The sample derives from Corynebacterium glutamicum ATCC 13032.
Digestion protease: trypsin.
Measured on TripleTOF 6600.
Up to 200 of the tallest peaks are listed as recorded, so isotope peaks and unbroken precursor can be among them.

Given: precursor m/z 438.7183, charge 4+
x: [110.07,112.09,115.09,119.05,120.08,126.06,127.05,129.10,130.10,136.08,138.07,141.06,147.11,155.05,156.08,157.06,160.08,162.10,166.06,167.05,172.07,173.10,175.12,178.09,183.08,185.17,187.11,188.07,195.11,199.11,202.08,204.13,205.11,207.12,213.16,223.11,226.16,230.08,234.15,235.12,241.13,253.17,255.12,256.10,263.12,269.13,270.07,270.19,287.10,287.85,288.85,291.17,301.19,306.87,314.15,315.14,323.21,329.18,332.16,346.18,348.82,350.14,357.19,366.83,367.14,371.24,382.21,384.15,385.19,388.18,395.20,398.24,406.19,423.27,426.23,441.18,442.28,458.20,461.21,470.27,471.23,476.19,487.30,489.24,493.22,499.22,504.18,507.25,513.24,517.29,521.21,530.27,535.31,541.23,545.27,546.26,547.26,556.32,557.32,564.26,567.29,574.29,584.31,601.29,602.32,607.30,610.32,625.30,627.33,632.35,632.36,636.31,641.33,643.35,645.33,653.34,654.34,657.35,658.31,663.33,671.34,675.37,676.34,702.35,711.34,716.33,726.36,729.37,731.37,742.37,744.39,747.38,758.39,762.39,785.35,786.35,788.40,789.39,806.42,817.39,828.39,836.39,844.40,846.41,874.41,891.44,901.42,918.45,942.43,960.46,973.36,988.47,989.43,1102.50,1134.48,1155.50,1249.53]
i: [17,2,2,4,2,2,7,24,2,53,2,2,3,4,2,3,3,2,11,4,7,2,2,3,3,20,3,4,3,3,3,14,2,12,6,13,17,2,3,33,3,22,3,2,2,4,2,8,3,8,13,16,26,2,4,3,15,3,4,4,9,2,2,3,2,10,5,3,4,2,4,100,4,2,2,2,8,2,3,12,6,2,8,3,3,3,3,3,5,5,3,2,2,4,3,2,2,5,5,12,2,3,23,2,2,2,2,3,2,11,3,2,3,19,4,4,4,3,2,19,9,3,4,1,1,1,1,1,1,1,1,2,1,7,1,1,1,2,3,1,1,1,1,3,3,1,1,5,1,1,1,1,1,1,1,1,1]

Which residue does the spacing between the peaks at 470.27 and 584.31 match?
Observed difference: 114.04. Matching residue: asparagine (N). Residue mass: 114.04.

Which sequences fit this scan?
IREANSYGNDPHPPKG
How sure: 99%

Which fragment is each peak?
110.07 imm(H), 112.09 imm(R-NH3), 136.08 imm(Y), 187.11 y2-NH3, 195.11 internal PP, 204.13 y2, 207.12 internal PH-CO, 226.16 internal PK, 235.12 internal PH, 253.17 b2-NH3, 270.19 b2, 301.19 y3, 323.21 internal PPK, 350.14 internal DPH, 357.19 internal REA, 371.24 a3, 382.21 b3-NH3, 384.15 internal GNDP, 398.24 y4, 442.28 a4, 470.27 b4, 471.23 internal REAN, 556.32 a5, 557.32 internal PHPPK, 567.29 b5-NH3, 584.31 b5, 632.35 y6, 643.35 a6, 653.34 b6-H2O, 671.34 b6, 729.37 y7-H2O, 747.38 y7, 817.39 b7-NH3, 844.40 y8-NH3, 874.41 b8-NH3, 891.44 b8, 901.42 y9-NH3, 918.45 y9, 1102.50 b10-H2O
Looks chimeric with: IVVGTDGSK [z=2] - 147.11 y1, 213.16 b2, 234.15 y2, 291.17 y3, 406.19 y4, 564.26 y6, 663.33 y7